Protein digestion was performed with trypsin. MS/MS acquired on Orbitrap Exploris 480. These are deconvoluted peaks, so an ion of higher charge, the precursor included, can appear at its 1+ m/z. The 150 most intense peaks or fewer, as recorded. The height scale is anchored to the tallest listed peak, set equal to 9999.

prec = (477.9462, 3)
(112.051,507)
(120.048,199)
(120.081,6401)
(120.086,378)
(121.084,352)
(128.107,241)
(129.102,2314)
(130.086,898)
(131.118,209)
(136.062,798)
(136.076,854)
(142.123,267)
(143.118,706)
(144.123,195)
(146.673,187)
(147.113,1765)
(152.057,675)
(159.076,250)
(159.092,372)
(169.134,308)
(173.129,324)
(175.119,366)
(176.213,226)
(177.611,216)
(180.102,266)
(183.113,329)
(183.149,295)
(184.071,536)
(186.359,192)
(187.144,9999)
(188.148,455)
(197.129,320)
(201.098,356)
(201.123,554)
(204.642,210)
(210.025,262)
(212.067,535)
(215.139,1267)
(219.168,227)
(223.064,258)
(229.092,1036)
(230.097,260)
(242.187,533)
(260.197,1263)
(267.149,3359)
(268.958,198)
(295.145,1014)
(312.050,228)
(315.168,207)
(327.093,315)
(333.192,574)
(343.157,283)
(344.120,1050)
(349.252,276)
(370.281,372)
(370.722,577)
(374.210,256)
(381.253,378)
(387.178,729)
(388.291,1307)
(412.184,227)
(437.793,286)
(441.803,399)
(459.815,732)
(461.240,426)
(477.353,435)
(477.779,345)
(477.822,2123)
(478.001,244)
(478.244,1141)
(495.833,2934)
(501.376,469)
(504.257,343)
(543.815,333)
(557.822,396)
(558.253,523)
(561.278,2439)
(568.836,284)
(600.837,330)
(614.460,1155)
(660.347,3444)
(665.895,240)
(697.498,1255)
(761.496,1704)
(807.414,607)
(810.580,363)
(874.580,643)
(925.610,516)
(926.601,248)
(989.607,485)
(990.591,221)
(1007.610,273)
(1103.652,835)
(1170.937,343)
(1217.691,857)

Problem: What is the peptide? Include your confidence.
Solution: {"TLNNDIM[+15.9949]LIKLK": "99%"}

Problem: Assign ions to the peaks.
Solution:
187.144 a(2)
129.102 y(1)-H2O
147.113 y(1)
761.496 y(6)
388.291 y(3)
215.139 b(2)
260.197 y(2)
697.498 y(6)-CH4SO
614.460 y(5)
344.120 int. NND
130.086 y(1)-NH3
1217.691 y(10)
1103.652 y(9)
874.580 y(7)
242.187 y(2)-H2O
558.253 b(5)
925.610 y(8)-CH4SO
989.607 y(8)
501.376 y(4)
188.148 a(2) iso1
381.253 y(6) 2+
370.281 y(3)-H2O
810.580 y(7)-CH4SO
543.815 y(9)-NH3 2+
600.837 y(10)-NH3 2+
197.129 b(2)-H2O
437.793 y(7) 2+
349.252 y(6)-CH4SO 2+
374.210 int. IM[+15.9949]L
665.895 y(11) 2+

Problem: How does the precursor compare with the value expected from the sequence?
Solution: The deviation from the calculated m/z of 477.9462 is +0.1 ppm.